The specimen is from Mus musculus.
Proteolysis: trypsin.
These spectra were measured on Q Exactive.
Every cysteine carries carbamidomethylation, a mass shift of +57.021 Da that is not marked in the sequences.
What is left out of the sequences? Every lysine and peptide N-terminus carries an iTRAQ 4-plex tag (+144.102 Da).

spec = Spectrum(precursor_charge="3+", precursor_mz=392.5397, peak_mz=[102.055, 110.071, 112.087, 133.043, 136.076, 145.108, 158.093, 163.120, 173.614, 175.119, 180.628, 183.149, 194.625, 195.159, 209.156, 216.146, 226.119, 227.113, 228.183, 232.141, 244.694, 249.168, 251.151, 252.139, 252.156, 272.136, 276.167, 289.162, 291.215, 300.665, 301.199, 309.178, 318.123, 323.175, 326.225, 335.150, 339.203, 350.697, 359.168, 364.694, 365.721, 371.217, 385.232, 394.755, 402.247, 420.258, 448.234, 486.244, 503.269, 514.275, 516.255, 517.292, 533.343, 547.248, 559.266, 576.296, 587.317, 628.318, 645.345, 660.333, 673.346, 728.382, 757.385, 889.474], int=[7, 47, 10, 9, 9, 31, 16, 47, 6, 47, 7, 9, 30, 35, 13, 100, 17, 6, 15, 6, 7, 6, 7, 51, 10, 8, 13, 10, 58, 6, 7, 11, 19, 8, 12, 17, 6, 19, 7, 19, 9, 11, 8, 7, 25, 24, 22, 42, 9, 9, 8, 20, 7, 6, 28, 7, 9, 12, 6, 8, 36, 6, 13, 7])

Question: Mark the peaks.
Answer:
  175.119 y1 +R
  335.150 y2 +C
  448.234 y3 +L
  576.296 y4 +Q
  673.346 y5 +P
  232.141 b1 +S
  194.625 b2 2+ +R
  503.269 b3 +D
  252.139 b3 2+
  300.665 b4 2+ +P
  728.382 b5 +Q
  364.694 b5 2+
  158.093 y1-NH3
  318.123 y2-NH3
  559.266 y4-NH3
  371.217 b2-NH3
  486.244 b3-NH3
  339.203 int(PQL)
  112.087 imm. R-NH3
  133.043 imm. C(cam)
  145.108 intact tag

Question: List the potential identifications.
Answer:
- SRDPQLCR (very high, 99%)

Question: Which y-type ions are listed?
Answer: y1, y2, y3, y4 and y5.

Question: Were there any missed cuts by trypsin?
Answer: The chain stayed uncut after R2, which makes 1.

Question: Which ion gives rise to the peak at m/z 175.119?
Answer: It is y1 at m/z 175.119: the last residue (R), charge 1+.